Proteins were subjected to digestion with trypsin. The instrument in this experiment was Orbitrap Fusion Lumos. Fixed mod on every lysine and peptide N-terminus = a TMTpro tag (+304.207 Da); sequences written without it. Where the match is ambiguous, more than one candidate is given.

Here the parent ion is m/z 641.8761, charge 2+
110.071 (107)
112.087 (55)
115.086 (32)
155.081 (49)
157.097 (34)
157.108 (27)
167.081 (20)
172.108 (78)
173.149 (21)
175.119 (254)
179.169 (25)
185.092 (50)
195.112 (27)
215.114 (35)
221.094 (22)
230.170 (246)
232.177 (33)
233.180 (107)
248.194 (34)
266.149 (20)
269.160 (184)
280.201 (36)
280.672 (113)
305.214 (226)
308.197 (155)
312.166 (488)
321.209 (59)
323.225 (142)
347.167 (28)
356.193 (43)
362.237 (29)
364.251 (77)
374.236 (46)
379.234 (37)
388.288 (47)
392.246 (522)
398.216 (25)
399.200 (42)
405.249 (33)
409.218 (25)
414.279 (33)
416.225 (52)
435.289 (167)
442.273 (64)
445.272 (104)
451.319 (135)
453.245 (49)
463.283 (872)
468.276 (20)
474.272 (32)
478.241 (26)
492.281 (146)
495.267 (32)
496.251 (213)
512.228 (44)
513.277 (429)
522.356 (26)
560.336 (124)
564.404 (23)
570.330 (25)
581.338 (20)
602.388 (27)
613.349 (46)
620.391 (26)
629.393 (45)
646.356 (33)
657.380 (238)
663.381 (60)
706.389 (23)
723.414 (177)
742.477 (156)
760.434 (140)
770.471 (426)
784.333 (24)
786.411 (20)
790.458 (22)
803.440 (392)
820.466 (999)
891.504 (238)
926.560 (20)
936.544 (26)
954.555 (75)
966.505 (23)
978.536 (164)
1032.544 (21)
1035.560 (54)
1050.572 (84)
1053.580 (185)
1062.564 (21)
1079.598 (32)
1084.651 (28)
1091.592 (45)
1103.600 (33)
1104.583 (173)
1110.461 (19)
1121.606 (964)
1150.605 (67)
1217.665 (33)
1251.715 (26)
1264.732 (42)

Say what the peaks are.
175.12 [y1 +R] | 416.23 [y4 +SPG] | 513.28 [y5 +P] | 723.41 [y7 +PL] | 820.47 [y8 +P] | 891.50 [y9 +A] | 392.25 [b1 +S] | 463.28 [b2 +A] | 560.34 [b3 +P] | 770.47 [b5 +PL] | 954.56 [b7 +PS] | 157.11 [y1-H2O] | 215.11 [y2-NH3] | 312.17 [y3-NH3] | 398.22 [y4-H2O] | 399.20 [y4-NH3] | 495.27 [y5-H2O] | 496.25 [y5-NH3] | 706.39 [y7-NH3] | 803.44 [y8-NH3] | 445.27 [b2-H2O] | 936.54 [b7-H2O] | 364.25 [a1] | 435.29 [a2] | 742.48 [a5] | 926.56 [a7] | 155.08 [internal-PG] | 157.10 [internal-PS-CO] | 167.08 [internal-PS-H2O] | 185.09 [internal-PS] | 195.11 [internal-PP] | 266.15 [internal-APP] | 308.20 [internal-PPL] | 379.23 [internal-APPL] | 405.25 [internal-PPLP] | 492.28 [internal-PPLPS] | 112.09 [R-NH3 immonium] | 305.21 [tag ion]

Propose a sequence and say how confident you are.
SAPPLPSPGR
Confidence: very strong
Lower-ranked matches: none in contention

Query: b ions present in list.
b1, b2, b3, b5 and b7.

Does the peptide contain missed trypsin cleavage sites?
None.